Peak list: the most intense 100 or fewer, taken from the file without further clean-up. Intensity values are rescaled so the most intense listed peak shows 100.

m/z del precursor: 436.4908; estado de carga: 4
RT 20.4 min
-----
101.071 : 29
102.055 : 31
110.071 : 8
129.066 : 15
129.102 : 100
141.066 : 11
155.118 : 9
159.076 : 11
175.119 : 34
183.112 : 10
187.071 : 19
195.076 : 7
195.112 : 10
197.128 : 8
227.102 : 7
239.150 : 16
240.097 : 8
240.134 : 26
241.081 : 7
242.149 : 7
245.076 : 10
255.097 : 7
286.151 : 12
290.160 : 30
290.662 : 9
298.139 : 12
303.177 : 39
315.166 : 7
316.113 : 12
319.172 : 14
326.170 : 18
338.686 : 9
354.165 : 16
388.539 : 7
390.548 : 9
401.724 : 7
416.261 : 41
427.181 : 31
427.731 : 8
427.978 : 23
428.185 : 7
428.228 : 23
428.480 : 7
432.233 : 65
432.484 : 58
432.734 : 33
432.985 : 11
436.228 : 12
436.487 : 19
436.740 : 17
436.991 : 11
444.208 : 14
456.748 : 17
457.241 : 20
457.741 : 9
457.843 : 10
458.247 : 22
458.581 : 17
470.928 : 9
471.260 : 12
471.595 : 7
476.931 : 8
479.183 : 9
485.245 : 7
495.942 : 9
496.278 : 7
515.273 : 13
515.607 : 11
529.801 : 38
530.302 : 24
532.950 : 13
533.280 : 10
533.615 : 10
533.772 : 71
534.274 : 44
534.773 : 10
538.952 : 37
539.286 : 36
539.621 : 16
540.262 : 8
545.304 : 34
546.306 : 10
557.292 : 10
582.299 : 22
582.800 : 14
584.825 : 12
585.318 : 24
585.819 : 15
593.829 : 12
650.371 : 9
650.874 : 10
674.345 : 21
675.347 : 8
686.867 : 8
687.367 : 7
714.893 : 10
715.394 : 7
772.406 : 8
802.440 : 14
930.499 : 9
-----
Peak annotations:
175.119: y1
303.177: y2
416.261: y3
545.304: y4
674.345: y5
802.440: y6
401.724: y6++
930.499: y7
529.801: y8++
593.829: y9++
650.371: y10++
714.893: y11++
476.931: y11+++
772.406: y12++
515.273: y12+++
538.952: y13+++
315.166: b3
444.208: b4
557.292: b5
471.260: b8++
286.151: y2-NH3
456.748: y7-H2O++
457.241: y7-NH3++
584.825: y9-H2O++
585.318: y9-NH3++
183.112: b2-NH3
298.139: b3-NH3
427.181: b4-NH3
540.262: b5-NH3
432.233: p-NH3++++
436.487: p++++
159.076: internal AD-CO
187.071: internal AD
242.149: internal LQ
245.076: internal DE
316.113: internal ADE
101.071: imm. Q
102.055: imm. E
428.185: b4-NH3 iso1
432.484: p-NH3++++ iso1
432.734: p-NH3++++ iso2
432.985: p-NH3++++ iso3
436.740: p++++ iso1
436.991: p++++ iso2
457.741: y7-NH3++ iso1
515.607: y12+++ iso1
530.302: y8++ iso1
539.286: y13+++ iso1
539.621: y13+++ iso2
546.306: y4 iso1
585.819: y9-NH3++ iso1
650.874: y10++ iso1
675.347: y5 iso1
715.394: y11++ iso1
Candidates, best first:
1. KADELQKQKEELQR (confident, 99%)
Theoretical neutral mass: 1741.9323 Da | Precursor error: +1.0 ppm | Protein's organism: Homo sapiens | Precursor neutral mass: 1741.934 Da | Order not shown by the fragments: none

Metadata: The specimen is from Homo sapiens. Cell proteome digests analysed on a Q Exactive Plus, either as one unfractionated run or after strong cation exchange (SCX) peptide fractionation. Experimental condition: method: strong cation exchange fractionation; extract: strong cation exchange peptide fraction; fraction: SCX fraction 5. Enzymatic digestion was performed using trypsin. The peptide ions were fragmented by HCD.